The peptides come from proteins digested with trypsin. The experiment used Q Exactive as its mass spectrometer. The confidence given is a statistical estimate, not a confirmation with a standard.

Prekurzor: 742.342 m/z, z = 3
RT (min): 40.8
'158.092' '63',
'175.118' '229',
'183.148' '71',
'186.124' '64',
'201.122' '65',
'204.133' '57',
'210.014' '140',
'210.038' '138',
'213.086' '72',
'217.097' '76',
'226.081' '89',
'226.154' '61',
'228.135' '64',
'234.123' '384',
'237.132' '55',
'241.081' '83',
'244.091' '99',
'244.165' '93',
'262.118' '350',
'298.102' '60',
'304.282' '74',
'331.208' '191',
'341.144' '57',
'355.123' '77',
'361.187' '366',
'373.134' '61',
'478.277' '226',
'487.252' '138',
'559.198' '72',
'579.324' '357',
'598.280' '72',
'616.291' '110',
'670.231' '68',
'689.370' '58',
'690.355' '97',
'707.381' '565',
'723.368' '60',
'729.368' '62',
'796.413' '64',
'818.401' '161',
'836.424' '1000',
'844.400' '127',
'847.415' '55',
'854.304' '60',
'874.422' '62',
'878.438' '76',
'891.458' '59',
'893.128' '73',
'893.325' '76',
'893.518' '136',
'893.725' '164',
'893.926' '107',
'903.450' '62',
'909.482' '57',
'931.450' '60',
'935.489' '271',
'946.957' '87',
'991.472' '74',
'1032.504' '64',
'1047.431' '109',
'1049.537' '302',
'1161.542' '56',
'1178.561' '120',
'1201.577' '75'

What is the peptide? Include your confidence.
NFVQGEENEENVEQTFGVR 0.99

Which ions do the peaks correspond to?
ion	m/z
y1-NH3	158.092
y1	175.118
internal EN-H2O	226.081
internal VQ	228.135
a2	234.123
internal EN	244.091
b2	262.118
y3	331.208
internal EEN-H2O	355.123
b3	361.187
internal EEN	373.134
y4	478.277
y5	579.324
y6-H2O	689.370
y6-NH3	690.355
y6	707.381
y7	836.424
y8	935.489
y9-NH3	1032.504
b9	1047.431
y9	1049.537
y10-NH3	1161.542

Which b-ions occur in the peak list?
b2, b3 and b9.

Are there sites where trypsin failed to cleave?
No, none.